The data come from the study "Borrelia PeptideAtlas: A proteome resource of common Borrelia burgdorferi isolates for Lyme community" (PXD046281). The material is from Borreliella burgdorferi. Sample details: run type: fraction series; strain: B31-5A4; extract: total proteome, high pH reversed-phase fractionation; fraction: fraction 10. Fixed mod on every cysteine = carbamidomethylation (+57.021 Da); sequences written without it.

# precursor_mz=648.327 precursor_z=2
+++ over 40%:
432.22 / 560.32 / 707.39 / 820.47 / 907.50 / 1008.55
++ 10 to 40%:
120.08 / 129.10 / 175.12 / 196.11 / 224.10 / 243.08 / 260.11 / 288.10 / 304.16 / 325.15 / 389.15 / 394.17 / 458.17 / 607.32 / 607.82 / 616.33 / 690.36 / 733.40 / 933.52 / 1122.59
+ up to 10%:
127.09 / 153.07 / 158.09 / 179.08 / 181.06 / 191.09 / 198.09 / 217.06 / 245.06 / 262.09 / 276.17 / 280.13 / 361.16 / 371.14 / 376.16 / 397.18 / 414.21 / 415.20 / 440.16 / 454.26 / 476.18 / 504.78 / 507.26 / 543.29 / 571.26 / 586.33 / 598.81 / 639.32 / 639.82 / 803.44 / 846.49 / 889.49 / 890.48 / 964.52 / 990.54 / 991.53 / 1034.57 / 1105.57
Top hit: (ac)-MNTSLFKQER, confident
Mods: acetylation on the N-terminus; Theoretical neutral mass: 1294.6340 Da; Backbone bonds with an ion: 9 of 9; Precursor neutral mass: 1294.639 Da; Residues the ladder does not order: none
Ion assignments:
- 175.12: y1
- 304.16: y2
- 432.22: y3
- 560.32: y4
- 707.39: y5
- 820.47: y6
- 907.50: y7
- 454.26: y7^2+
- 1008.55: y8
- 504.78: y8^2+
- 1122.59: y9
- 288.10: b2
- 389.15: b3
- 476.18: b4
- 158.09: y1-NH3
- 414.21: y3-H2O
- 415.20: y3-NH3
- 543.29: y4-NH3
- 690.36: y5-NH3
- 803.44: y6-NH3
- 889.49: y7-H2O
- 890.48: y7-NH3
- 990.54: y8-H2O
- 991.53: y8-NH3
- 1105.57: y9-NH3
- 371.14: b3-H2O
- 458.17: b4-H2O
- 571.26: b5-H2O
- 260.11: a2
- 361.16: a3
- 639.32: p-H2O^2+
- 639.82: p-NH3^2+
- 276.17: int FK
- 120.08: Imm-F